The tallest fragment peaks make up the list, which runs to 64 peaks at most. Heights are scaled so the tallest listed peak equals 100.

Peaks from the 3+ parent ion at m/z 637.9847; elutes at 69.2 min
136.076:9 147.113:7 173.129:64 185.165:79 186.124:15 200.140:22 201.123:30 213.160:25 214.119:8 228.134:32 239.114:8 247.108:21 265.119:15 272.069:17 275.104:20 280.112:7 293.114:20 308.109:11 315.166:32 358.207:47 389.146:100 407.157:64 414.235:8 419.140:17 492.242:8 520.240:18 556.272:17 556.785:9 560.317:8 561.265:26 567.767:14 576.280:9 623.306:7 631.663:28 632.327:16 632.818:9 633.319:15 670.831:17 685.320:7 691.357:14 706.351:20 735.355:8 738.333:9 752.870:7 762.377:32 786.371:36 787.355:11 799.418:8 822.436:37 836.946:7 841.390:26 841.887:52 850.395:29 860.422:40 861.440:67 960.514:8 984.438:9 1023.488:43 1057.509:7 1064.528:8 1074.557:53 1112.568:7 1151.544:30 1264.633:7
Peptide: VIQC[Carbamidomethyl]FIQYGNEEQRK
Estimated probability: 99%
Close rivals: none in contention
Formula: C83H130N24O26S
Calculated mass: 1910.9309 Da
Precursor error: +0.7 ppm
Bond coverage: 9 of 14
Protein: Pumilio homolog 3 (Pum3, Q8BKS9)
Protein positions: 181-195
Taxon: Mus musculus
Order not shown by the fragments: V1-I2, G9-E11, E12-R14
What each peak is: imm(Y) = 136.076; y1 = 147.113; a2 = 185.165; b2 = 213.160; y4 = 560.317; y9-NH3^2+ = 567.767; y9^2+ = 576.280; y10^2+ = 632.818; y11^2+ = 706.351; y12^2+ = 786.371; y13-H2O^2+ = 841.390; y13-NH3^2+ = 841.887; y13^2+ = 850.395; y7 = 860.422; y8 = 1023.488; y9 = 1151.544; y10 = 1264.633

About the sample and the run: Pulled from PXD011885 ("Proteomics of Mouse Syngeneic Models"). Sample source (organism): Mus musculus. Sample details: strain: EMT6; tumor type: breast cancer; extract: membrane-enriched fraction. Proteolysis was carried out with trypsin. For these measurements the instrument was Q Exactive and fragmentation was done by HCD.